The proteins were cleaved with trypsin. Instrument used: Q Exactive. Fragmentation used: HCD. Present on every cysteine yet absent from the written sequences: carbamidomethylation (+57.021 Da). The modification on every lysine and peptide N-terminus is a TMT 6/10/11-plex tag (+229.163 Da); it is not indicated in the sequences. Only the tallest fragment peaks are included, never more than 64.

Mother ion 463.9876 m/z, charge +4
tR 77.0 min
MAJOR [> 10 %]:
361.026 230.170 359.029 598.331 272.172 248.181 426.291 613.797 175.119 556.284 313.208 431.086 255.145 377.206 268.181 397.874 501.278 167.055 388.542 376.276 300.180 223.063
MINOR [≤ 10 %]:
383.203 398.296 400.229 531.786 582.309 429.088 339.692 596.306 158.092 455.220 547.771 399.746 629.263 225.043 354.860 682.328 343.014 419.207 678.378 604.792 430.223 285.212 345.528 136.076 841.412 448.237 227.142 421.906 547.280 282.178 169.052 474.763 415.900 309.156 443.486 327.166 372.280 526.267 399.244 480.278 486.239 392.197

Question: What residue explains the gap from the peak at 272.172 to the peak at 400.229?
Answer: The spacing of 128.057 matches glutamine (Q), whose residue mass is 128.059.

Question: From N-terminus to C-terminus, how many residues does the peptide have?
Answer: Length: 13 residues.

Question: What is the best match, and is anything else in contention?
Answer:
#1 M[Oxidation]LHDNRNEPTQPR	99%

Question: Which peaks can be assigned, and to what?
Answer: 175.119 -> y1 | 272.172 -> y2 | 400.229 -> y3 | 501.278 -> y4 | 598.331 -> y5 | 841.412 -> y7 | 556.284 -> y9++ | 613.797 -> y10++ | 682.328 -> y11++ | 455.220 -> y11+++ | 377.206 -> b1 | 419.207 -> b8+++ | 158.092 -> y1-NH3 | 255.145 -> y2-NH3 | 383.203 -> y3-NH3 | 547.280 -> y9-H2O++ | 547.771 -> y9-NH3++ | 604.792 -> y10-H2O++ | 426.291 -> b2-CH4SO | 678.378 -> b4-CH4SO | 309.156 -> int(PTQ-H2O) | 327.166 -> int(PTQ) | 230.170 -> intact tag